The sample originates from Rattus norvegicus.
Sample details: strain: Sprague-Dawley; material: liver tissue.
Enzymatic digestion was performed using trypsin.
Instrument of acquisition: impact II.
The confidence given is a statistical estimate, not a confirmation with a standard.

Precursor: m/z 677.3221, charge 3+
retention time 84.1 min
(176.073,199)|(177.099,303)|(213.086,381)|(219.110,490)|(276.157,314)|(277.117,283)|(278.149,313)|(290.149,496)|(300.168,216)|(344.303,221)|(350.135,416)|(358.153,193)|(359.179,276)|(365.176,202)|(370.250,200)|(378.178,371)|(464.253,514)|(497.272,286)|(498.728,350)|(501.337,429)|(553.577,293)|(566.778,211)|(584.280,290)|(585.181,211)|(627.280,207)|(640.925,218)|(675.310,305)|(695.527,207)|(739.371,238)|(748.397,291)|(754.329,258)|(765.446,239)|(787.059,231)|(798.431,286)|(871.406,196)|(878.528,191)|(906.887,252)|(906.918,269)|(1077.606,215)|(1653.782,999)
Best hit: FAASPTGQLYDMFHSVMK [strong, 90%]
Precursor error: +0.4 ppm
Cleavages seen: 5 of 17
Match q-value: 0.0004
Stretches of unproven order: F1-A2, P5-H14, S15-V16, M17-K18
Fragment ions: y14 (1653.782), y4 (464.253), b3 (290.149), b2 (219.110), y2 (278.149), y5-NH3 (584.280), internal-PTGQL (497.272), y10-NH3 2+ (627.280)